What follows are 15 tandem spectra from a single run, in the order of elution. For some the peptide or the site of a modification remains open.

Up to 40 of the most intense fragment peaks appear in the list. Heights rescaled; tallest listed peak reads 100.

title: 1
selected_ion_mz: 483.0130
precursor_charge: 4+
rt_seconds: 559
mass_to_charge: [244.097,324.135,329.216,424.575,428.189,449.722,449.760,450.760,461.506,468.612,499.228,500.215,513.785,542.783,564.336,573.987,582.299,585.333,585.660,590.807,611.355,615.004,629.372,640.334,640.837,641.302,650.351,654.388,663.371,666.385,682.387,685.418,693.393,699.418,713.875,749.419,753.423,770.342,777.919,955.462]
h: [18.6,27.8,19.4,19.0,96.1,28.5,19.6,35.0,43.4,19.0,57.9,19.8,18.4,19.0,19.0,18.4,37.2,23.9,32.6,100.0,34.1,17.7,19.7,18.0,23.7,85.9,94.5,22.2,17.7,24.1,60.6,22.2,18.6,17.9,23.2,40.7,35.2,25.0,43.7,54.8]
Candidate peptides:
  SSSLKFVPKGKEAAASQGH 0.99
Mass error: +5.9 ppm; Protein's organism: Mus musculus; Order not fixed by the main ion series: S3-L4, P8-K9, S16-H19
Peak annotations: int(SLK) at 329.216, y4 at 428.189, y9^2 at 449.722, y5 at 499.228, y12-17^2 at 582.299, y17^3 at 585.660, y12^2 at 590.807, int(PKGKEA) at 611.355, y7 at 641.302, b6 at 650.351, y14^2 at 713.875, b7 at 749.419, y8 at 770.342, y15^2 at 777.919, y10 at 955.462

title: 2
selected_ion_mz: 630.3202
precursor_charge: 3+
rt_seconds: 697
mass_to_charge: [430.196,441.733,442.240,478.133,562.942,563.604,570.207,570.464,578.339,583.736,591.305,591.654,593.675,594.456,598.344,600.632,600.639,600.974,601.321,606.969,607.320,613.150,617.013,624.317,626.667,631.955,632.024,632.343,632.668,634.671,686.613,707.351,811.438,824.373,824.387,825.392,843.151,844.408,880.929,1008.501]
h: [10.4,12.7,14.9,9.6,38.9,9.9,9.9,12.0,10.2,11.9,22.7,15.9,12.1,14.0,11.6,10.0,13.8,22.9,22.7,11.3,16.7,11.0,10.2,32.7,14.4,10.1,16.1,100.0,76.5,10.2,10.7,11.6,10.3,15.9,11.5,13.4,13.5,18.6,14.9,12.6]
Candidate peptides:
  KLKETEYDVRDHGDLA 0.60
Peak annotations: y8^2 at 441.733, p-18^3 at 624.317, y14^2 at 824.387, y15^2 at 880.929

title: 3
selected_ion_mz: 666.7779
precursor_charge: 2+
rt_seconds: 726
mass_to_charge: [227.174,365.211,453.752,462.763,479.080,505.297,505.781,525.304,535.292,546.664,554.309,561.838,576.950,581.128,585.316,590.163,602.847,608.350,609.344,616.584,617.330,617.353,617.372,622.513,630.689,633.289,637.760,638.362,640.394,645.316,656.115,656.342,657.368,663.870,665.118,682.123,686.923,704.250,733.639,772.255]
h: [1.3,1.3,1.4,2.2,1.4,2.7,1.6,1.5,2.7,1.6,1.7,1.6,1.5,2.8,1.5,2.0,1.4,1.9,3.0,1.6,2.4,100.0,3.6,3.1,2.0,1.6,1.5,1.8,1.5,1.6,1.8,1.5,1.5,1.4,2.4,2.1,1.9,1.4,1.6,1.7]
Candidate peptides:
  GPEEDDETIQAE 0.60
Peak annotations: b7 at 772.255

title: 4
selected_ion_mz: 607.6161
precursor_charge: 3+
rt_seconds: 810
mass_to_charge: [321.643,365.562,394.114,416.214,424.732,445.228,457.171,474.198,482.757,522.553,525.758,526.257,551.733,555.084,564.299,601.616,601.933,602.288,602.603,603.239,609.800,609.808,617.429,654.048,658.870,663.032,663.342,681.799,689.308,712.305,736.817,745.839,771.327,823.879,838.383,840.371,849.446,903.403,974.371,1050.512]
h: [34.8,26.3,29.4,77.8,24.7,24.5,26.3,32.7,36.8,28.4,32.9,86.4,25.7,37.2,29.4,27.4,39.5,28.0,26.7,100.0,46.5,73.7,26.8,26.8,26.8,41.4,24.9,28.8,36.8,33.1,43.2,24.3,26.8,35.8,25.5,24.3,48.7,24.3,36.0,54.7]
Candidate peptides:
  [Acetyl]-SDSRDPASDQMKQWK 0.60
Peak annotations: y6-17^2 at 416.214, y6^2 at 424.732, int(DSRD) at 474.198, y8^2 at 525.758, y13^3 at 526.257, p-18^3 at 601.616, p-17^3 at 601.933, b5 at 603.239, y10^2 at 609.800, b7 at 771.327, y8 at 1050.512

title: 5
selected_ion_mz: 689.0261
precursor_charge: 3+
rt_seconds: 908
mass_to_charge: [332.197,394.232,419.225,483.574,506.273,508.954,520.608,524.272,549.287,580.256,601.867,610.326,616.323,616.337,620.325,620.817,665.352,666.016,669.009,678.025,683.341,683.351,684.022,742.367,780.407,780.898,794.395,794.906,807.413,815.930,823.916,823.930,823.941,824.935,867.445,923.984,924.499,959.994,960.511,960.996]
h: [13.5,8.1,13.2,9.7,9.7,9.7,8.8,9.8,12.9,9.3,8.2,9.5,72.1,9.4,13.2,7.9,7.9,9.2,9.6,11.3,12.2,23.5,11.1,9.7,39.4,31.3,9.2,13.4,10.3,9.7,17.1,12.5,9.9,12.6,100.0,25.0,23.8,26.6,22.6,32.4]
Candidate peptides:
  AFLSSPEHVNRPINGNGKQ 0.90
Mass error: +3.1 ppm; Order not fixed by the main ion series: A1-F2, P6-V9, N10-N16, G17-K18
Peak annotations: b3 at 332.197, b4 at 419.225, y10^2 at 549.287, y17^3 at 616.323, p-17^3 at 683.351, y14^2 at 780.407, y15^2 at 823.916, b16^2 at 867.445, y17^2 at 923.984, b18^2 at 959.994

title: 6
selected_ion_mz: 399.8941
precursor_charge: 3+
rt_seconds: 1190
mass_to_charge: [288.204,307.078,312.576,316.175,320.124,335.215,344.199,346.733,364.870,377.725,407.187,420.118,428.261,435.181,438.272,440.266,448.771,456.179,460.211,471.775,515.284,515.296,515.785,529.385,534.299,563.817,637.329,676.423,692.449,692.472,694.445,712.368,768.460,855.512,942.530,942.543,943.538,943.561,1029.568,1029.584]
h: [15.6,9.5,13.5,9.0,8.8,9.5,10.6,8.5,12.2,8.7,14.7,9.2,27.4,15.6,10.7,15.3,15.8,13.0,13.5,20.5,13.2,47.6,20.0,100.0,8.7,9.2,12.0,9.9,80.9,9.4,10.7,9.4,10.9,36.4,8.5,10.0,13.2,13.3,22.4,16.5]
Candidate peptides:
  APSSYYKLLR 0.99
Mass error: +4.3 ppm; Protein's organism: Mus musculus; Order not fixed by the main ion series: K7-L8, L9-R10
Peak annotations: y2 at 288.204, y5^2 at 346.733, y6^2 at 428.261, y7^2 at 471.775, y8^2 at 515.296, y4 at 529.385, y9^2 at 563.817, y5 at 692.449, y6 at 855.512, y7 at 942.543, y8 at 1029.568

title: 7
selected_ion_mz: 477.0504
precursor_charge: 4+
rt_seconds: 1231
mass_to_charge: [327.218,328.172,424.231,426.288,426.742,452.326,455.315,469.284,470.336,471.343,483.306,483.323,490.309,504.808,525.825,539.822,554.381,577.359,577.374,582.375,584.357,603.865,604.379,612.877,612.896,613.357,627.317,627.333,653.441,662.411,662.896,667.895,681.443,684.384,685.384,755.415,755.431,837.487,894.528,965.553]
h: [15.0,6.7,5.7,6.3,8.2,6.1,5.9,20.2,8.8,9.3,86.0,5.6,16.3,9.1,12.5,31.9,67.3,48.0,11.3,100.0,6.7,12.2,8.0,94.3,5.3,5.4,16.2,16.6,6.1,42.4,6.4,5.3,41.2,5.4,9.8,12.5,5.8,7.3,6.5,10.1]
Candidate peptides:
  RAVVGVVAGGGRIDKPILK 0.90
Mass error: +2.2 ppm; Protein's organism: Mus musculus; Order not fixed by the main ion series: R1-V3, G9-K15, P16-K19
Peak annotations: b3 at 327.218, int(GGGR) at 328.172, b4 at 426.288, y4-18 at 452.326, y4 at 470.336, b5 at 483.306, a6 at 554.381, y11^2 at 577.359, b6 at 582.375, y12^2 at 612.877, y13^2 at 662.411, b7 at 681.443

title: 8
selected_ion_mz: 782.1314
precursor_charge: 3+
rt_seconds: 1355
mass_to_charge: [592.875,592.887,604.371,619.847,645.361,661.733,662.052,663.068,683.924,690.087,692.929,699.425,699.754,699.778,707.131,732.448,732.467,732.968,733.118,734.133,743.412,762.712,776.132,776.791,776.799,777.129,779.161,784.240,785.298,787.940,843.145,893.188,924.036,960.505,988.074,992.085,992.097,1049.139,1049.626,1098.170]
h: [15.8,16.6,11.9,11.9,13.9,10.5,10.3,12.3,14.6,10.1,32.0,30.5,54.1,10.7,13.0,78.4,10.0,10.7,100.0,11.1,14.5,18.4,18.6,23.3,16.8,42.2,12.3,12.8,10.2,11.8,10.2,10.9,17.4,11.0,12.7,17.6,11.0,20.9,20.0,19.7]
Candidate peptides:
  VAAKKTKKSLESINSRLQLVM 0.90
Mass error: +2.2 ppm; Protein's organism: Mus musculus; Order not fixed by the main ion series: V1-K4, T6-E11, S12-I13, N14-Q18, L19-V20
Peak annotations: b11^2 at 592.875, b13-18^2 at 683.924, b13^2 at 692.929, p-18^3 at 776.132, y16^2 at 924.036, y17^2 at 988.074, b18^2 at 992.085, b20^2 at 1098.170

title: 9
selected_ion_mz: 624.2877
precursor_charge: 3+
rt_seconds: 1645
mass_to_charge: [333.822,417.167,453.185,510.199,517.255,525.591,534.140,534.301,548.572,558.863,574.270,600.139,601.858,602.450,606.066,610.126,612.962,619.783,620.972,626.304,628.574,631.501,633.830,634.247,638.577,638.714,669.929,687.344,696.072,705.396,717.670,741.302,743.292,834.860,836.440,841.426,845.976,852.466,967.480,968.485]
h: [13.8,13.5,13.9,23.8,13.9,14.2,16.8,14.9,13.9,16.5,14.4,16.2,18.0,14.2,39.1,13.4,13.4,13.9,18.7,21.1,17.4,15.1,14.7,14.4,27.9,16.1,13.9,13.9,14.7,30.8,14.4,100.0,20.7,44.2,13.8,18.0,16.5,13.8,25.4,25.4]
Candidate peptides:
  GTHMENAYDFYKPNLA 0.90
Mass error: +3.0 ppm; Protein's organism: Mus musculus; Order not fixed by the main ion series: G1-A7, Y8-D9, Y11-N14, L15-A16
Peak annotations: b9^2 at 510.199, y6 at 705.396, b7 at 741.302, b14^2 at 834.860, y7 at 852.466

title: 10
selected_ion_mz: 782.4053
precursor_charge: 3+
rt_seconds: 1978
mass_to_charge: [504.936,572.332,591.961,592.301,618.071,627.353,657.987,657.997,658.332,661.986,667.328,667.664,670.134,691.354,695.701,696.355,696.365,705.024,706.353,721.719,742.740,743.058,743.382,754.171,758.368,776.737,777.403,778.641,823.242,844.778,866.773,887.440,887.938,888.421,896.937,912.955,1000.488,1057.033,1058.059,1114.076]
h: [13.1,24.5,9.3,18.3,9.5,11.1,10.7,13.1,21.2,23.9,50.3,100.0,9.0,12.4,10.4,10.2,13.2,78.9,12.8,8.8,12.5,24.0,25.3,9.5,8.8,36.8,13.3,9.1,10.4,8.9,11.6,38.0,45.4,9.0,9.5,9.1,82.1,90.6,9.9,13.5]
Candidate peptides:
  [Acetyl]-M[Oxidation]NPDLRKERAAATFNPELIT 0.60
Peak annotations: y5 at 572.332, b12^2 at 706.353, p-17^3 at 776.737, b15^2 at 887.440, b15^2+i at 887.938, b17^2 at 1000.488, b18^2 at 1057.033

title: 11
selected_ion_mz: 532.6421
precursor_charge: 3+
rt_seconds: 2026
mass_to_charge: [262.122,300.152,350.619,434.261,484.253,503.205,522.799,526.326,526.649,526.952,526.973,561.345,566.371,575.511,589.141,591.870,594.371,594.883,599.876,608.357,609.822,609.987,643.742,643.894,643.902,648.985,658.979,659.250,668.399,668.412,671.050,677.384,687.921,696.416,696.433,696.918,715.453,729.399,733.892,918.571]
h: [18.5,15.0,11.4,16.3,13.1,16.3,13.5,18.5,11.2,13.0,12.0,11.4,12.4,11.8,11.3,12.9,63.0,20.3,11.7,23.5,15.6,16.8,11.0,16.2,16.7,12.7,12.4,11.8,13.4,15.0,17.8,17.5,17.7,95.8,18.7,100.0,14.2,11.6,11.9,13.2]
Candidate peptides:
  GFGFGLVKLDVKTKS 0.90
Mass error: -2.4 ppm; Protein's organism: Mus musculus; Order not fixed by the main ion series: G1-F2, G5-V7, K8-L9, D10-S15
Peak annotations: b3 at 262.122, p-18^3 at 526.649, p-17^3 at 526.973, y11^2 at 594.371, y6 at 677.384, y13^2 at 696.416, y13^2+i at 696.918, y8 at 918.571

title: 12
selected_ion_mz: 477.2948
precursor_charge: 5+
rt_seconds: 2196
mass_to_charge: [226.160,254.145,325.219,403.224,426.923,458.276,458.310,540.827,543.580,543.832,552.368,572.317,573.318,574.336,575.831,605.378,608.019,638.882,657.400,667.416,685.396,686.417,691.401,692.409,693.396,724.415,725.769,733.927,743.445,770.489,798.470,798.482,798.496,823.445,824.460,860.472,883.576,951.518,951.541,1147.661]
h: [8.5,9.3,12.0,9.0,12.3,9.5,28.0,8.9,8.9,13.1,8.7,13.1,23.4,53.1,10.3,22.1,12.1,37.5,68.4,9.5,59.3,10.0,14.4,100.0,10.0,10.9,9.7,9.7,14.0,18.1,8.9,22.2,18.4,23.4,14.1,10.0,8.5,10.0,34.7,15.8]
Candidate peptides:
  VIVTRSGAILPKPVKMSFGLLR 0.90
Mass error: +1.3 ppm; Protein's organism: Mus musculus; Order not fixed by the main ion series: V1-T4, R5-I9, P11-K12, P13-V14, G19-R22
Peak annotations: y7-18^2 at 403.224, y12^3 at 458.276, y4 at 458.310, y10^2 at 574.336, y5 at 605.378, y18^3 at 657.400, y6 at 692.409, y13^2 at 743.445, y7 at 823.445, y8 at 951.541, y10 at 1147.661

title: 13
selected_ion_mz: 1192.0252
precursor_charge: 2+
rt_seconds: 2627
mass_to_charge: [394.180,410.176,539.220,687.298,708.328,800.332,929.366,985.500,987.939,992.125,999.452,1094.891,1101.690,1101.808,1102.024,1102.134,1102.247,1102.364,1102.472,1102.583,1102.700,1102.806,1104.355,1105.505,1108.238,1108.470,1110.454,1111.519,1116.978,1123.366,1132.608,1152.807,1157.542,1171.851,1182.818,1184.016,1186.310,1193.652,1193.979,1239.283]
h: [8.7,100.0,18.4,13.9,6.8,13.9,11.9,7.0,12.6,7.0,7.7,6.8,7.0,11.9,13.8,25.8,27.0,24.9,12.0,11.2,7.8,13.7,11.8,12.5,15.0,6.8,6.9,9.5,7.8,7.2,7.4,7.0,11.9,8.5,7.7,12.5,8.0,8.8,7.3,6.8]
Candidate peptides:
  [Acetyl]-MNFSGKYQLQSQENFEPFM[Oxidation] 0.90
Mass error: +2.6 ppm; Protein's organism: Mus musculus; Order not fixed by the main ion series: N2-L9, Q10-Q12, N14-F15, P17-M19
Peak annotations: y3 at 410.176, y4 at 539.220, y6 at 800.332, y7 at 929.366, y18^2 at 1105.505, b9 at 1111.519

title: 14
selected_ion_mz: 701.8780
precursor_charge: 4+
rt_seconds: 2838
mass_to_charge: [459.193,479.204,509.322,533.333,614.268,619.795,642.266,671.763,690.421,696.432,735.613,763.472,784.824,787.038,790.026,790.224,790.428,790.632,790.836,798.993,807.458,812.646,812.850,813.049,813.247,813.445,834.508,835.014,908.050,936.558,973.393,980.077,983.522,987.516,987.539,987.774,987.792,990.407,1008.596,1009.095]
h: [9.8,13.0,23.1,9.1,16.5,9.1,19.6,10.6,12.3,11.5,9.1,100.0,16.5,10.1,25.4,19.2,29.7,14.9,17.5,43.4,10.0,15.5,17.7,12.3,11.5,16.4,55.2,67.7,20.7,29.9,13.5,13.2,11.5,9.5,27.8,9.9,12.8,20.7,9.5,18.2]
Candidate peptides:
  M[Oxidation]MTVYFGSGFAAPFFIVRHQLLKK 0.60
  MM[Oxidation]TVYFGSGFAAPFFIVRHQLLKK 0.30
The fragments leave the site open.
Protein's organism: Mus musculus
Peak annotations (top candidate): b4 at 479.204, y12^3 at 509.322, a5 at 614.268, b5 at 642.266, y12^2 at 763.472, y13^2 at 798.993, y14^2 at 834.508, y14^2+i at 835.014, y15^2 at 908.050, y16^2 at 936.558, y17^2 at 980.077, b9 at 990.407, y18^2 at 1008.596, y18^2+i at 1009.095

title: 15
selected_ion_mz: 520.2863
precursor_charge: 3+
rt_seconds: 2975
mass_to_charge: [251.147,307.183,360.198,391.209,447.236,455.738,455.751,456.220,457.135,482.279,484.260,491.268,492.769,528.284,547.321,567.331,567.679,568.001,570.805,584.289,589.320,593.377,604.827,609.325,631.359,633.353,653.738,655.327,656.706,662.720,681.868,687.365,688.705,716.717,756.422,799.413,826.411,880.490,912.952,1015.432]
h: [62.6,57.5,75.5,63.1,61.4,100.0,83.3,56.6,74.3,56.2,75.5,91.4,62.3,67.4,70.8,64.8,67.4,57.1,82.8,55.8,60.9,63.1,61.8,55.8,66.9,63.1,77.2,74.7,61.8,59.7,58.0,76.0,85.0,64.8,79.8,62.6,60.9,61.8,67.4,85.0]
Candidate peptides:
  VHGGAGGVRISLSFTT 0.60
Peak annotations: y12^2 at 604.827, y13^2 at 633.353, y6 at 655.327

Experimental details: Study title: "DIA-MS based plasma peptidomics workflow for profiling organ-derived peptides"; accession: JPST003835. Sampled organism(s): Mus musculus. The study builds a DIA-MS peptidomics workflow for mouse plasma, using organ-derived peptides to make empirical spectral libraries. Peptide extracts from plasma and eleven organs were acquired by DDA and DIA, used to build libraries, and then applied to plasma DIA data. Experimental condition: material: liver; extract: endogenous peptide extract. The samples were not digested with a protease. Tandem mass spectra were obtained on timsTOF HT.